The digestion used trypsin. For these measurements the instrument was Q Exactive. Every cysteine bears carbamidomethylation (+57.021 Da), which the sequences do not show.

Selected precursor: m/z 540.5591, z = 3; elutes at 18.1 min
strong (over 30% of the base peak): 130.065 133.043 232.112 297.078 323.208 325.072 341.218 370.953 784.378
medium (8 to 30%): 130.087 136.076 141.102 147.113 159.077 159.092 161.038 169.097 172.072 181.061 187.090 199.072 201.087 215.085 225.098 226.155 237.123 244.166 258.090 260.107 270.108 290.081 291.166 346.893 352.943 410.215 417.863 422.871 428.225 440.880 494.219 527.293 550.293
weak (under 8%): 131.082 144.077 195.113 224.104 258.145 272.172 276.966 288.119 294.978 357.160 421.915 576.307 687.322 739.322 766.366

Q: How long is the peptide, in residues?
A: Number of residues: 14.

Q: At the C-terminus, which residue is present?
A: Lysine, i.e. K.

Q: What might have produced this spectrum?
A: {"CVESAECPCVHSGK": "confident, 99%"}

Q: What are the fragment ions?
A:
147.113	y(1)
291.166	y(3)
428.225	y(4)
527.293	y(5)
687.322	y(6)
784.378	y(7)
260.107	b(2)
130.087	y(1)-NH3
410.215	y(4)-H2O
766.366	y(7)-H2O
133.043	a(1)
232.112	a(2)
270.108	int ESA-H2O
288.119	int ESA
357.160	int PCV
494.219	int PCVH